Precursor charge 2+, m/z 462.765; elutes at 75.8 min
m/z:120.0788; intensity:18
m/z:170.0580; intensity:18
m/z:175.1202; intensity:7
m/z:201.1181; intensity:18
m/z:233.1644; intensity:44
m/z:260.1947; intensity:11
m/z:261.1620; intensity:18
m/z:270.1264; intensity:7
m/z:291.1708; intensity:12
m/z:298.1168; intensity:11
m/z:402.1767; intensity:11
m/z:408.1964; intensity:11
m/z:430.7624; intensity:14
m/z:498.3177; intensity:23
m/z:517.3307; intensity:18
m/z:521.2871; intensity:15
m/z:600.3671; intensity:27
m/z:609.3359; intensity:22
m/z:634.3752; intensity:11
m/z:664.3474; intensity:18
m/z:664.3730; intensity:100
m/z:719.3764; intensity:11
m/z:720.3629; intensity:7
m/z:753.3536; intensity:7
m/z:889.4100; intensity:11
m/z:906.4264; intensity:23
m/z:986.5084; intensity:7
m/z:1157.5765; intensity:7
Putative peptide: FIM(+15.99)ILGSK [95%]
Elemental formula: C43H73N9O11S
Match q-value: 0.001
Source protein: Annexin (D915_007003, A0A4E0RZC0)
Location: 785-792
Taxon: Fasciola hepatica
Observed mass: 923.515 Da
What each peak is:
m/z:120.0788; intensity:18; annotation:imm. F
m/z:170.0580; intensity:18; annotation:unassigned
m/z:175.1202; intensity:7; annotation:unassigned
m/z:201.1181; intensity:18; annotation:unassigned
m/z:233.1644; intensity:44; annotation:a2
m/z:260.1947; intensity:11; annotation:unassigned
m/z:261.1620; intensity:18; annotation:b2
m/z:270.1264; intensity:7; annotation:unassigned
m/z:291.1708; intensity:12; annotation:y3
m/z:298.1168; intensity:11; annotation:unassigned
m/z:402.1767; intensity:11; annotation:unassigned
m/z:408.1964; intensity:11; annotation:b3
m/z:430.7624; intensity:14; annotation:unassigned
m/z:498.3177; intensity:23; annotation:unassigned
m/z:517.3307; intensity:18; annotation:y5
m/z:521.2871; intensity:15; annotation:b4
m/z:600.3671; intensity:27; annotation:unassigned
m/z:609.3359; intensity:22; annotation:unassigned
m/z:634.3752; intensity:11; annotation:b5
m/z:664.3474; intensity:18; annotation:unassigned
m/z:664.3730; intensity:100; annotation:y6
m/z:719.3764; intensity:11; annotation:unassigned
m/z:720.3629; intensity:7; annotation:unassigned
m/z:753.3536; intensity:7; annotation:unassigned
m/z:889.4100; intensity:11; annotation:unassigned
m/z:906.4264; intensity:23; annotation:unassigned
m/z:986.5084; intensity:7; annotation:unassigned
m/z:1157.5765; intensity:7; annotation:unassigned

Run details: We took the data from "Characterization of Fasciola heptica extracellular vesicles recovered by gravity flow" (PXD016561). The analysed material came from Fasciola hepatica. Sample conditions: material: extracellular vesicles from excretory-secretory products; time: adult stage, 5 h culture; extract: gravity flow dialysis isolation. Digestion of the proteins employed trypsin.